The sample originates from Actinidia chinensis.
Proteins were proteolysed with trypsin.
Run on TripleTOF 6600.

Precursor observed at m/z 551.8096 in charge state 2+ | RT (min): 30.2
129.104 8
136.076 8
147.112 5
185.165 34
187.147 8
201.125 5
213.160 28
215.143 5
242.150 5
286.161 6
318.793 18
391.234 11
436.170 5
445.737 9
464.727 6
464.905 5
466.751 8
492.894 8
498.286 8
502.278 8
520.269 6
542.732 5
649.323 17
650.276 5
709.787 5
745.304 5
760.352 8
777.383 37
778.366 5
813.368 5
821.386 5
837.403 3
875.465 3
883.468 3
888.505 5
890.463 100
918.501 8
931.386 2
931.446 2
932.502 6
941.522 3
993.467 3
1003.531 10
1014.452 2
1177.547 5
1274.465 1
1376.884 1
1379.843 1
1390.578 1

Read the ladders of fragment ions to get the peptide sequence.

The precursor has m/z 551.8096 and charge 2+, which gives a neutral mass of 1101.605 Da.

For the y series, read from the C-terminus and start from water plus a proton (19.018):
y1 147.112: +128.094 = K
y3 391.234: +244.122 = a mass that would fit F + P, or L/I + M
y4 520.269: +129.035 = E
y5 649.323: +129.054 = E
y6 777.383: +128.060 = Q
y7 890.463: +113.080 = L/I
y8 1003.531: +113.068 = L/I
Mass difference, last y ion to MH+: 99.08 = V

Combined: VLLQEE<244.122>K. These steps give only the mass of each gap. I and L are not distinguished.

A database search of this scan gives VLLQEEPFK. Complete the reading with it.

PF weighs 244.121, for the gap of 244.122.
Peptide mass: 1101.607 Da (calculated).

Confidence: 99%
Annotation:
890.46,y7
777.38,y6
185.17,a2
213.16,b2
649.32,y5
391.23,y3
1003.53,y8
445.74,y7²⁺
502.28,y8²⁺
760.35,y6-NH3
520.27,y4
147.11,y1
242.15,internal LQ